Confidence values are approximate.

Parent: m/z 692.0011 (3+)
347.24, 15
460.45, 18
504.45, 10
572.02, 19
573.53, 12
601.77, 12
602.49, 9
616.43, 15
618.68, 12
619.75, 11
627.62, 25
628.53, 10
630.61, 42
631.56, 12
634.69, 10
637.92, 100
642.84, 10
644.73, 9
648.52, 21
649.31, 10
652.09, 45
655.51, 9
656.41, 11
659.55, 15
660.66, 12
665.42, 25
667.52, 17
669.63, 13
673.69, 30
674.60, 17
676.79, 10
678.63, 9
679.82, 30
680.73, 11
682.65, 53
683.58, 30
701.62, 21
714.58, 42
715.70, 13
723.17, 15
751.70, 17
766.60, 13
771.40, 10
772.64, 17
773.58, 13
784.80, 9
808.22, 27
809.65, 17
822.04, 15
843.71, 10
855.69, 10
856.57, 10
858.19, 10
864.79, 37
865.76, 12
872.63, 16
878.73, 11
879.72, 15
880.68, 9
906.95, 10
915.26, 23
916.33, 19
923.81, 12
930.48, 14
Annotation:
460.45: y4
573.53: y5
630.61: y6
701.62: y7
772.64: y8
843.71: y9
822.04: y17^2
616.43: b12^2
723.17: b15^2
751.70: b16^2
808.22: b17^2
864.79: b18^2
915.26: b19^2
631.56: y6 isotope
Call: NETSPEDVGGMNAAAGILTAR
Match confidence: 99%
Theoretical neutral mass: 2072.9797 Da
Mass error: +0.9 ppm
Explained intensity: 24%
Bond coverage: 9 of 20

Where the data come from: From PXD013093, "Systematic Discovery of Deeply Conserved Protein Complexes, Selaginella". organism=Selaginella moellendorffii. Conditions of this sample: run type: fraction series; material: green tissue; extract: native protein extract, size exclusion chromatography; fraction: SEC fraction 20. Cleaved with trypsin. Acquisition instrument: Orbitrap Fusion Lumos. Fragments were measured at unit resolution, so match them within 0.5 m/z.